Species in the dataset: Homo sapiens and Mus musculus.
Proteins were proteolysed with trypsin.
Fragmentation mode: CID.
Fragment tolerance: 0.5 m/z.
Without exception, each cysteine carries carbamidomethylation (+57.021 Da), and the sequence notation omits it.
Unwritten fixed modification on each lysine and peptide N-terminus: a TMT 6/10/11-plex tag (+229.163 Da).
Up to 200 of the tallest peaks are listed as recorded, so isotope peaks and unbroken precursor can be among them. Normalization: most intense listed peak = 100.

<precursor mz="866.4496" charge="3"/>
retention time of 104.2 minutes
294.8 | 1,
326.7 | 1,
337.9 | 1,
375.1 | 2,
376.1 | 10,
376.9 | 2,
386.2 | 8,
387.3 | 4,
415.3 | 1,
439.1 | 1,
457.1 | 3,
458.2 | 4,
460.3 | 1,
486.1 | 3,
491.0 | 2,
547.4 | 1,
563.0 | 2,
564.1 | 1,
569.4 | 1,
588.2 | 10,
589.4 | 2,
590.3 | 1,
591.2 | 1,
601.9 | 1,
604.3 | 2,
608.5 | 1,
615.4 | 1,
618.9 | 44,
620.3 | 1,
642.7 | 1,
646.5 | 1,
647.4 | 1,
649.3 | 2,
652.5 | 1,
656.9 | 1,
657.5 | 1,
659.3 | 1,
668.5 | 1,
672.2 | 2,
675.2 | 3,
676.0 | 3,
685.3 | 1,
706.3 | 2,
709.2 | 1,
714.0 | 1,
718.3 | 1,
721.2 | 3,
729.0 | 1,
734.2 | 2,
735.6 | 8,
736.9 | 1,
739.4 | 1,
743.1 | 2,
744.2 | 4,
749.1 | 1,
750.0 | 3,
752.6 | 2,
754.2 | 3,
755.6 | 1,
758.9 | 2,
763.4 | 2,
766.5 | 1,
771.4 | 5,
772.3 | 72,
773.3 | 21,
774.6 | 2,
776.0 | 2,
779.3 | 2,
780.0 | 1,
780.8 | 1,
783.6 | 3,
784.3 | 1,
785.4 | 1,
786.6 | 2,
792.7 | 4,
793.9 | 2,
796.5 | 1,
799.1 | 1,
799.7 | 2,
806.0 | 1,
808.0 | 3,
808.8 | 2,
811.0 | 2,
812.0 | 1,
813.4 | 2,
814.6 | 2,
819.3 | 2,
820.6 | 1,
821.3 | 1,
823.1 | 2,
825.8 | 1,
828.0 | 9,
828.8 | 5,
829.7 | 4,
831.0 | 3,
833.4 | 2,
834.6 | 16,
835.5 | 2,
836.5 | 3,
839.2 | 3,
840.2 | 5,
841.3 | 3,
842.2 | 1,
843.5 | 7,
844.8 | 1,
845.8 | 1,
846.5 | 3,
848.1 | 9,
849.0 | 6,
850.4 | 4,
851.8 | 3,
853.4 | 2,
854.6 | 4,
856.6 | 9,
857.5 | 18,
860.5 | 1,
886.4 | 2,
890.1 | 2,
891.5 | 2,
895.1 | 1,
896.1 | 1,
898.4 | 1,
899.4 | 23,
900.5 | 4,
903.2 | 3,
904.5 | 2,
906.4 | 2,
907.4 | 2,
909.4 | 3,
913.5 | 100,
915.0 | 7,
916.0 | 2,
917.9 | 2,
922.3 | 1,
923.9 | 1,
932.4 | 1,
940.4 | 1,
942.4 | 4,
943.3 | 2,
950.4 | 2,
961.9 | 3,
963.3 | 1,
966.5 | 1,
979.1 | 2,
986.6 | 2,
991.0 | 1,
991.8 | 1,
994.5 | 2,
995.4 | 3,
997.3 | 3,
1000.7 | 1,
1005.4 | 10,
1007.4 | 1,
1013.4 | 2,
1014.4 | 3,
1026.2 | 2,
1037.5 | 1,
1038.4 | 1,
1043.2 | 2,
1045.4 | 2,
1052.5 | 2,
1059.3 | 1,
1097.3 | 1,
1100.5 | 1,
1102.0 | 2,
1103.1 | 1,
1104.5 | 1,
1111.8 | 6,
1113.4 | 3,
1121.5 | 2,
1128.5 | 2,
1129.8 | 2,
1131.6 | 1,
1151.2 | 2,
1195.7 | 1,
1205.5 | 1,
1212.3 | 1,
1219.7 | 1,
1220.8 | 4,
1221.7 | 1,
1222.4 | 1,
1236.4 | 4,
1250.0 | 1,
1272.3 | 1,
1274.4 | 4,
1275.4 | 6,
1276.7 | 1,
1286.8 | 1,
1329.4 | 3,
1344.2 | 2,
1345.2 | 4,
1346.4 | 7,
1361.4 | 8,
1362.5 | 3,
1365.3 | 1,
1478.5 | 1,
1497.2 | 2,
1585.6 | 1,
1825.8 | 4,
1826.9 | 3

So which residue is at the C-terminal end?
It is lysine (K).

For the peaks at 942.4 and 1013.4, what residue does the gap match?
Gap of 71.0 observed, consistent with residue mass 71.0 for alanine (A).

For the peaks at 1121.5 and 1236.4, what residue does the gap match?
Gap 114.9: aspartate (D), residue mass 115.0.

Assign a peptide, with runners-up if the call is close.
RQSSTFGGADGGFSAGIPSPDK
Certainty: 99%
Could also be: none in contention

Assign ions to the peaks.
- y1, 376.1
- b1, 386.2
- a2, 486.1
- y3, 588.2
- b10 2+, 618.9
- y4, 675.2
- y5, 772.3
- y5 13C, 773.3
- b14 2+, 792.7
- b15 2+, 828.0
- b16-H2O 2+ or b16-NH3 2+, 848.1
- b16 2+, 856.6
- b17 2+, 913.5
- y7, 942.4
- y7 13C, 943.3
- b18 2+, 961.9
- y8-H2O, 995.4
- b19 2+, 1005.4
- y8, 1013.4
- b9, 1121.5
- b10, 1236.4
- b17, 1825.8
- b17 13C, 1826.9

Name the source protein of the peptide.
UV radiation resistance-associated protein (Uvrag, Q8K245, Mus musculus), residues 479 to 500.

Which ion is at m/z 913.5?
The signal at m/z 913.5 is annotated b17 2+: the first 17 residues (RQSSTFGGADGGFSAGI), charge 2+.

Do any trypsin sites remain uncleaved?
Yes, 1; the enzyme did not cut after R1.

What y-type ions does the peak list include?
y1, y3, y4, y5, y7 and y8.